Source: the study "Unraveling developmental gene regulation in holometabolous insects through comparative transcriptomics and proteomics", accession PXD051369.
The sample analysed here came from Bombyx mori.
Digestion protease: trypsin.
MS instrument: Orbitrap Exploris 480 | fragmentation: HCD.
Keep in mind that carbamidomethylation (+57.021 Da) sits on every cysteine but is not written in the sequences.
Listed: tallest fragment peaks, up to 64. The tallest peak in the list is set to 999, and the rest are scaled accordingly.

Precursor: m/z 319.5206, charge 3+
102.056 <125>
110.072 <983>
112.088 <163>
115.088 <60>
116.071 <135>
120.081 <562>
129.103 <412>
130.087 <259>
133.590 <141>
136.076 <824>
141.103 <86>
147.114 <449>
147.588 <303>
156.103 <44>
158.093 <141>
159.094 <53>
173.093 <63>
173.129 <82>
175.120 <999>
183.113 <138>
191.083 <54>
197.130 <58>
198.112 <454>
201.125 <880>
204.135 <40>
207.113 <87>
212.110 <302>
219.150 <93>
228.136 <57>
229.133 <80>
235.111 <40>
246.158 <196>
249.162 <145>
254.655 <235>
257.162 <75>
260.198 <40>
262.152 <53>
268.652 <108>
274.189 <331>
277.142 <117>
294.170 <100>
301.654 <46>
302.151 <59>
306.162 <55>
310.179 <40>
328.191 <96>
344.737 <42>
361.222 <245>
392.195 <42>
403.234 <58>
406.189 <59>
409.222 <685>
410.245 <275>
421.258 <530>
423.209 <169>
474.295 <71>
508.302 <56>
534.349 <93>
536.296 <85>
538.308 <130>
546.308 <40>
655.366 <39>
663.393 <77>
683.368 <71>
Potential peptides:
1) HREIFVR - 0.99
Molecular formula: C43H69N15O10 | Monoisotopic mass: 955.5352 Da | Error: +5.0 ppm | Bond coverage: 6 of 6 | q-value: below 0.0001 | From protein: COP9 signalosome complex subunit 3 (101742891, A0A8R2AN87) | Taxon: Bombyx mori
Assignments: 102.06 (Imm-E); 110.07 (Imm-H); 112.09 (Imm-R-NH3); 120.08 (Imm-F); 147.59 (b2^2); 158.09 (y1-NH3); 175.12 (y1); 212.11 (b3^2); 257.16 (y2-NH3); 268.65 (b4^2); 274.19 (y2); 277.14 (b2-NH3); 294.17 (b2); 406.19 (b3-NH3); 410.25 (y6^2); 421.26 (y3); 423.21 (b3); 508.30 (a4); 534.35 (y4); 536.30 (b4); 546.31 (REIF internal); 663.39 (y5); 683.37 (b5)